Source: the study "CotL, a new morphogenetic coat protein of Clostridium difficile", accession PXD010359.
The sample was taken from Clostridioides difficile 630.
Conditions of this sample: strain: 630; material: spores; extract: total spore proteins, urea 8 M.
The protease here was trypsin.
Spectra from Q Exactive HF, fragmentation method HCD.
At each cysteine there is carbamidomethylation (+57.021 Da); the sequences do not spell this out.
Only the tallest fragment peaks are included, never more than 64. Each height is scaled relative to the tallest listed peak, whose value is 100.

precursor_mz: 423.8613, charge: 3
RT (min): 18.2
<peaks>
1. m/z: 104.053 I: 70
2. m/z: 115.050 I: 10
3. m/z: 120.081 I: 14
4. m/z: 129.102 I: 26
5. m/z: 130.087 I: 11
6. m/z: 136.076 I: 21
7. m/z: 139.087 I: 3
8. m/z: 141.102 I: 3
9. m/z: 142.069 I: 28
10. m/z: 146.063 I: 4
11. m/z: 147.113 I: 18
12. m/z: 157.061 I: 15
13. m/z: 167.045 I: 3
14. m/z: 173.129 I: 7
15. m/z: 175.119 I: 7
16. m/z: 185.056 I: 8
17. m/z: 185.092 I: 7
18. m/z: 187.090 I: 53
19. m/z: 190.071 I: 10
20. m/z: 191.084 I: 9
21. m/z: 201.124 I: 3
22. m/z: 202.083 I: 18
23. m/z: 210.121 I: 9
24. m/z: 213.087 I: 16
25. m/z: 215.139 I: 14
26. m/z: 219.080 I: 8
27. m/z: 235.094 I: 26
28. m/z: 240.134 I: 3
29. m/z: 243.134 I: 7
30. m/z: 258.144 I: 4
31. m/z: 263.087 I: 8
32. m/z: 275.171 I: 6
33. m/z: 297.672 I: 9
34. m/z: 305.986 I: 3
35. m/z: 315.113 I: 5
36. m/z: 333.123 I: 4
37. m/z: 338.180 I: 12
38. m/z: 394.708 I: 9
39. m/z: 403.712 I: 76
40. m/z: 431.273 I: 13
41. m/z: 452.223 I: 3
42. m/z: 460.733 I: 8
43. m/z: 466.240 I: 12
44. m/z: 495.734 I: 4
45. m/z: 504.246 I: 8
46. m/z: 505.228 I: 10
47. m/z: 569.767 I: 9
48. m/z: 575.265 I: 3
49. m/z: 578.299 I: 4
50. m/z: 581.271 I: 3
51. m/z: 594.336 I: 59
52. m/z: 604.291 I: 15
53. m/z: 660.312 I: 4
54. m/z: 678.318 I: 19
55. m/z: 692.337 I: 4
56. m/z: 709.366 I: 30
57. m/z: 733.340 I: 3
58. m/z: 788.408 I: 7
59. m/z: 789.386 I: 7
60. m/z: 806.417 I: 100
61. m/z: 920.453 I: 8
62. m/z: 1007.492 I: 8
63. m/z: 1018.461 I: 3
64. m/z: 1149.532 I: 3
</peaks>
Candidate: MMSNPDYQRK (confidence 95%)
PTMs: none
Matched intensity: 67%
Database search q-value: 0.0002
Protein: N-acetylmuramoyl-L-alanine amidase (CD630_07840, Q189Y1)
Neutral mass: 1268.562 Da
Identified fragments: 104.05 Imm-M; 129.10 y1-H2O; 130.09 y1-NH3; 136.08 Imm-Y; 147.11 y1; 185.09 int(PD-CO); 191.08 int(MS-CO); 202.08 int(SN); 213.09 int(PD); 219.08 int(MS); 235.09 a2; 263.09 b2; 297.67 y4++; 315.11 int(MSN-H2O); 333.12 int(MSN); 394.71 y6-H2O++; 403.71 y6++; 431.27 y3; 452.22 y7-NH3++; 460.73 y7++; 495.73 y8-NH3++; 504.25 y8++; 569.77 y9++; 594.34 y4; 660.31 int(PDYQR); 692.34 y5-NH3; 709.37 y5; 788.41 y6-H2O; 789.39 y6-NH3; 806.42 y6; 920.45 y7; 1007.49 y8